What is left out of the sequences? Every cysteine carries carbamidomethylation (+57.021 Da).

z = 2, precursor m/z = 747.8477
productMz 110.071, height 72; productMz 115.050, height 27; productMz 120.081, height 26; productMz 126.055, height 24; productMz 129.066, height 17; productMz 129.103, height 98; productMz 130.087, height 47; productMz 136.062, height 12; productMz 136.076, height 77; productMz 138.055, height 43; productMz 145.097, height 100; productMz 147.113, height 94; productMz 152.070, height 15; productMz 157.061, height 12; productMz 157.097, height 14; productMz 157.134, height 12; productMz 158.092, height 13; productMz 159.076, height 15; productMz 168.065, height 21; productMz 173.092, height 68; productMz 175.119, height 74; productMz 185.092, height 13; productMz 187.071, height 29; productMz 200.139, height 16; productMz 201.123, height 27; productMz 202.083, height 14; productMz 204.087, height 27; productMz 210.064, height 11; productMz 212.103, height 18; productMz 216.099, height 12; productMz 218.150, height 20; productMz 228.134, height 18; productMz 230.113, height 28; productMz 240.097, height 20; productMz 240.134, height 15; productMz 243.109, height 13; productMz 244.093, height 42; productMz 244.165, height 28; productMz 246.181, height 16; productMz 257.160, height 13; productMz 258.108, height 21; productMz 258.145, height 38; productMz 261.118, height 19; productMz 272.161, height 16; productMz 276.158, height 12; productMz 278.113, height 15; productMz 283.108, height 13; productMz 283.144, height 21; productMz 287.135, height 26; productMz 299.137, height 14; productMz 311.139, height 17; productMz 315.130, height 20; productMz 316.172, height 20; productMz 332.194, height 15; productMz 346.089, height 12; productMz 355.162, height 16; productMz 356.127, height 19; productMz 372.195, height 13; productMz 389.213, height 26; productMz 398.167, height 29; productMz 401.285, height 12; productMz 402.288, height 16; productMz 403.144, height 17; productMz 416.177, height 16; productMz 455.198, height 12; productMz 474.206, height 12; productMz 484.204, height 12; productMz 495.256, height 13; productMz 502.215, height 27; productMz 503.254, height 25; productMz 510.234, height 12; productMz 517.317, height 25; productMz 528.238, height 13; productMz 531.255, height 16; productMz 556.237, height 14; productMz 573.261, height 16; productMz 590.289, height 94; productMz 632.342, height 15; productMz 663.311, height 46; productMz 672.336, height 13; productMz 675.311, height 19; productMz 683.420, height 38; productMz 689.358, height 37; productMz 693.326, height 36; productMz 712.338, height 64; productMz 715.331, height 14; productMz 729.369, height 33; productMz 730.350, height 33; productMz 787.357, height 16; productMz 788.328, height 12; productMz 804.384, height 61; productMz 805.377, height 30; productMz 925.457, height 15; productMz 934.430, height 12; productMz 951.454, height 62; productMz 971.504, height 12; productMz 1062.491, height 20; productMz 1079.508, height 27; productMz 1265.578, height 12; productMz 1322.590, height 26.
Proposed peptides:
1) TAGGEQFDVSNNQK (confidence 99%)
Modified residues: none
Formula: C61H95N19O25
Calculated mass: 1493.6746 Da
Backbone bonds with an ion: 11 of 13
Source protein: Ubiquitin carboxyl-terminal hydrolase usp-48 (usp-48, G5ECC7)
Protein positions: 1202-1215
Organism: Caenorhabditis elegans
Measured neutral mass: 1493.681 Da
Peaks accounted for:
F immonium	120.081
y1-H2O	129.103
y1-NH3	130.087
a2	145.097
y1	147.113
b2	173.092
b3-H2O	212.103
b3	230.113
int(GGE)	244.093
y2-H2O	257.160
y2-NH3	258.145
b4	287.135
int(GEQ)	315.130
y3	389.213
b5-H2O	398.167
b5	416.177
y4	503.254
y9-H2O++	531.255
y5-NH3	573.261
y5	590.289
y6-NH3	672.336
y6	689.358
y7-NH3	787.357
b8-H2O	788.328
y7	804.384
y8-NH3	934.430
y8	951.454
y9-NH3	1062.491
y9	1079.508
y11	1265.578
y12	1322.590

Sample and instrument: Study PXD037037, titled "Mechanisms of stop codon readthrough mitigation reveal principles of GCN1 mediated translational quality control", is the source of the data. Organisms in this study: Caenorhabditis elegans and Homo sapiens. Digestion protease: trypsin. Instrument: Q Exactive HF; fragmentation: HCD.